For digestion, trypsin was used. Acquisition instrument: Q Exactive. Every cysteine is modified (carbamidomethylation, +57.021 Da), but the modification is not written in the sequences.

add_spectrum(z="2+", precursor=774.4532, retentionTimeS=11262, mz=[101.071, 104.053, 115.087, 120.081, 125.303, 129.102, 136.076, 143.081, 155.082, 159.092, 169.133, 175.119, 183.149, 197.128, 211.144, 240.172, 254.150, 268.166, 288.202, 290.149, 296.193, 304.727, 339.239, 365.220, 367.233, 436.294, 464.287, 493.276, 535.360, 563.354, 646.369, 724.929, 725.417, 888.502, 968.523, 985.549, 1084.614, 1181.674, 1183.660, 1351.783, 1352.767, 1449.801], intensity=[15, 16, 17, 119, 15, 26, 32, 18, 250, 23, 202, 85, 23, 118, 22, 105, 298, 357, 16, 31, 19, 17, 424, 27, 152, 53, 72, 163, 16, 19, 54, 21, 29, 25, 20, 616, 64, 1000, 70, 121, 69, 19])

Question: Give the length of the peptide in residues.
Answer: Peptide length = 14 residues.

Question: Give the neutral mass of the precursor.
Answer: 1546.892 Da, calculated as (m/z − 1.00728) × 2.

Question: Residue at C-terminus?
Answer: The residue is arginine (R).

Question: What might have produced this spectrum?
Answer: VPGLPVPIENMILR 99%

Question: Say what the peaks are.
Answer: {"104.053": "imm M", "155.082": "int PG", "169.133": "a2", "175.119": "y1", "183.149": "int LP-CO", "197.128": "b2", "211.144": "int LP", "254.150": "b3", "268.166": "int PGL", "288.202": "y2", "339.239": "a4", "365.220": "int PGLP", "367.233": "b4", "436.294": "a5", "464.287": "b5", "493.276": "y8²⁺", "535.360": "a6", "563.354": "b6", "646.369": "y5", "724.929": "y13²⁺", "888.502": "y7", "968.523": "y8-NH3", "985.549": "y8", "1084.614": "y9", "1181.674": "y10", "1351.783": "y12"}